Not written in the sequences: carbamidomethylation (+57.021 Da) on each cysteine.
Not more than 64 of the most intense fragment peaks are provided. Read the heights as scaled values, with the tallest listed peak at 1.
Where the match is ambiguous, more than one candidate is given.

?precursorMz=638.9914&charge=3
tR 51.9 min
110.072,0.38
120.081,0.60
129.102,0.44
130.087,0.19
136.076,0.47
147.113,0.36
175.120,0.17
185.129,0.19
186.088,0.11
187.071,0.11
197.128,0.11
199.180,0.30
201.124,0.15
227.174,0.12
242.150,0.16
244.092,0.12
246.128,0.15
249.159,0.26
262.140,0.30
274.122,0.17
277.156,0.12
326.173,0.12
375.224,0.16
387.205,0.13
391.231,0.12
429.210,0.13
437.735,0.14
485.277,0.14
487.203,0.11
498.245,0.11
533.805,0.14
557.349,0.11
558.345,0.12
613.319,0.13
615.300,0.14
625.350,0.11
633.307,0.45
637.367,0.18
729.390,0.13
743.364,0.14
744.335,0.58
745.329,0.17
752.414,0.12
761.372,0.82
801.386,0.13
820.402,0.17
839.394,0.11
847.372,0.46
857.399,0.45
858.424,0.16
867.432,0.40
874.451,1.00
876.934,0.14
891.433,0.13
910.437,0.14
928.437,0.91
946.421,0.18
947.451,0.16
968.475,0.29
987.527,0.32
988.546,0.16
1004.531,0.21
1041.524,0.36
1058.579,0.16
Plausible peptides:
1) DKANEEGLALLQEEIDK 99%
Formula: C81H135N21O32
Error: -3.0 ppm
Matched intensity: 55%
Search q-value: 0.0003
From protein: Centromere protein Q (CENPQ, Q7L2Z9)
Protein positions: 148-164
Measured neutral mass: 1913.952 Da
Order taken from the database: D1-N4, E5-L8
Fragment assignments:
110.072,0.38 = ?
120.081,0.60 = ?
129.102,0.44 = y1-H2O
130.087,0.19 = y1-NH3
136.076,0.47 = ?
147.113,0.36 = y1
175.120,0.17 = ?
185.129,0.19 = int(LA)
186.088,0.11 = int(AN)
187.071,0.11 = int(EG)
197.128,0.11 = ?
199.180,0.30 = int(LL-CO)
201.124,0.15 = ?
227.174,0.12 = int(LL)
242.150,0.16 = int(LQ)
244.092,0.12 = int(NE)
246.128,0.15 = ?
249.159,0.26 = ?
262.140,0.30 = y2
274.122,0.17 = ?
277.156,0.12 = ?
326.173,0.12 = ?
375.224,0.16 = y3
387.205,0.13 = ?
391.231,0.12 = ?
429.210,0.13 = b4
437.735,0.14 = y7 2+
485.277,0.14 = ?
487.203,0.11 = int(EEID)
498.245,0.11 = ?
533.805,0.14 = ?
557.349,0.11 = ?
558.345,0.12 = ?
613.319,0.13 = ?
615.300,0.14 = y5-H2O
625.350,0.11 = ?
633.307,0.45 = y5
637.367,0.18 = ?
729.390,0.13 = ?
743.364,0.14 = y6-H2O
744.335,0.58 = y6-NH3
745.329,0.17 = ?
752.414,0.12 = ?
761.372,0.82 = y6
801.386,0.13 = ?
820.402,0.17 = ?
839.394,0.11 = b8-H2O
847.372,0.46 = ?
857.399,0.45 = b8
858.424,0.16 = ?
867.432,0.40 = ?
874.451,1.00 = y7
876.934,0.14 = ?
891.433,0.13 = ?
910.437,0.14 = b9-H2O
928.437,0.91 = b9
946.421,0.18 = ?
947.451,0.16 = ?
968.475,0.29 = ?
987.527,0.32 = y8
988.546,0.16 = ?
1004.531,0.21 = ?
1041.524,0.36 = b10
1058.579,0.16 = y9

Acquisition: The sample comes from Homo sapiens. Sample details: material: cell lysate affinity pull-down. Digested with trypsin. Instrument: Q Exactive Plus, HCD.